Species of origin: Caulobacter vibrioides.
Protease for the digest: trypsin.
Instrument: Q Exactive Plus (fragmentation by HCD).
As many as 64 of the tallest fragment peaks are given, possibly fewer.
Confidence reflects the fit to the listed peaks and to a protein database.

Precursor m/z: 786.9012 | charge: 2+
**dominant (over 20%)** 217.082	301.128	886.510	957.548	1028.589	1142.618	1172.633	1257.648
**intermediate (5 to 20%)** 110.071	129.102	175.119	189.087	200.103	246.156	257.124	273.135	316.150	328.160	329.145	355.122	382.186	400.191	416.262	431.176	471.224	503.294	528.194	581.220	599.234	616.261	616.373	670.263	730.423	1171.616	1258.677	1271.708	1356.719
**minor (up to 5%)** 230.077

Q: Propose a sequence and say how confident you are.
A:
* SEVDNAAVGNLSGIAR | 0.99

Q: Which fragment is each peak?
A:
y10: 957.548
b2: 217.082
y9: 886.510
y13: 1257.648
y11: 1028.589
y12: 1142.618
y1: 175.119
b6-17: 599.234
b3: 316.150
b5-17: 528.194
y5: 503.294
a2: 189.087
y2: 246.156
y7: 730.423
y6: 616.373
y4: 416.262
b6: 616.261
b7-17: 670.263
int. NAA: 257.124
y14: 1356.719
int. VDN: 329.145
b4: 431.176
int. DN: 230.077

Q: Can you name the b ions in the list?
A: b2, b3, b4 and b6.